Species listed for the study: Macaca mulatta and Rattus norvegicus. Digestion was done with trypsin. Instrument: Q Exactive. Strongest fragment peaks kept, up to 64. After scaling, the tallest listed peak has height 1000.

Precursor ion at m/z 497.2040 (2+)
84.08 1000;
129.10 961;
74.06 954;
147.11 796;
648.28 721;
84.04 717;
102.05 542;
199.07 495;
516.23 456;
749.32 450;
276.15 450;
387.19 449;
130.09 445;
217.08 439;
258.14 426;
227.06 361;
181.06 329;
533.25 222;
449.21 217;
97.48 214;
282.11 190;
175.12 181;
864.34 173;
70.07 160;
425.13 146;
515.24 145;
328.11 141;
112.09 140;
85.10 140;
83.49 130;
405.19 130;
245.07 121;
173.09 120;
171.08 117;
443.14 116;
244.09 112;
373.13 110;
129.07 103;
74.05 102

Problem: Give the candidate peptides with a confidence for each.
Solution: EDTDQEEK
Estimated probability: 0.99

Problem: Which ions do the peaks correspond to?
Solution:
* 74.06 = immonium T
* 84.04 = immonium E-18
* 84.08 = immonium K-17
* 102.05 = a1
* 129.10 = y1-18
* 130.09 = y1-17
* 147.11 = y1
* 217.08 = a2
* 227.06 = b2-18
* 244.09 = int. DQ
* 245.07 = b2
* 258.14 = y2-18
* 276.15 = y2
* 328.11 = b3-18
* 373.13 = int. DQE
* 387.19 = y3-18
* 405.19 = y3
* 443.14 = b4-18
* 515.24 = y4-18
* 516.23 = y4-17
* 533.25 = y4
* 648.28 = y5
* 749.32 = y6
* 864.34 = y7

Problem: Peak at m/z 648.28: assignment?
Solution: The ion at m/z 648.28 is y5, corresponding to the last 5 residues (DQEEK), charge 1+.

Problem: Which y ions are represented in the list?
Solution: y1, y2, y3, y4, y5, y6 and y7.